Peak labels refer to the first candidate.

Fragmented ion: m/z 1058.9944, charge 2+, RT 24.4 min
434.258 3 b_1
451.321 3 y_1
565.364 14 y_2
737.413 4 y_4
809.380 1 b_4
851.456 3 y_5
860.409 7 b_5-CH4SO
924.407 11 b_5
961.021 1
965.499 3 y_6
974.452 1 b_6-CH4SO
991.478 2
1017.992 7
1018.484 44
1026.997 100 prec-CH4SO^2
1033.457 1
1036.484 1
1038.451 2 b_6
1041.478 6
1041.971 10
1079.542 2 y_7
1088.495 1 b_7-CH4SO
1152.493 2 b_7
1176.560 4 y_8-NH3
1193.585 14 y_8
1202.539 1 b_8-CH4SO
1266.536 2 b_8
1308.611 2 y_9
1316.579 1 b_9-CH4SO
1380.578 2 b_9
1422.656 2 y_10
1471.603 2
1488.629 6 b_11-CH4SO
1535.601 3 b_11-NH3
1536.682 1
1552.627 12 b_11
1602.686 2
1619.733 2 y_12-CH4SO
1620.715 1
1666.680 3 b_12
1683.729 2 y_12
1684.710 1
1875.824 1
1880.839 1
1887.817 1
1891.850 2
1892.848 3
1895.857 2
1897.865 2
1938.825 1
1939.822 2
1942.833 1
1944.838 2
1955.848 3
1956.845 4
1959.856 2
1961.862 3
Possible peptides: {"[+304.2071]-EM[+15.9949]NNDNNNNGDNK[+304.2071]": "99%"}
Chemical formula: C70[13C]14H135N23[15N]4O34S | Explained intensity: 66% | Source protein: RNA helicase (PF3D7_0209800, Q9TY94) | Residues: 130-142 | Protein's organism: Plasmodium falciparum | Precursor neutral mass: 2115.974 Da | Stretches of unproven order: M2-N3, G10-D11

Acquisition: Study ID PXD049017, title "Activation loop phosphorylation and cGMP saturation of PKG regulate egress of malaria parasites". The sample analysed here came from Plasmodium falciparum 3D7. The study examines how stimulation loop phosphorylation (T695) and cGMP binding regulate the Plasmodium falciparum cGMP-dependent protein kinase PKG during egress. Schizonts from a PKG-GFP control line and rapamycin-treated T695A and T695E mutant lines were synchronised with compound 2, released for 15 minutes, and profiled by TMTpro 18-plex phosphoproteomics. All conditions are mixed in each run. The sample: strain: 3D7; material: schizonts; treatment: compound 2 for 2 h then washout for 15 min; extract: phosphopeptides (SMOAC TiO2 and Fe-NTA), high pH reversed-phase fraction; tmt mix: PKG-GFP control, pkg T695A and pkg T695E lines (rapamycin treated), 3 biological x 2 technical replicates; fraction: 4. The digest was prepared with trypsin. Spectra were recorded on Orbitrap Eclipse using CID fragmentation.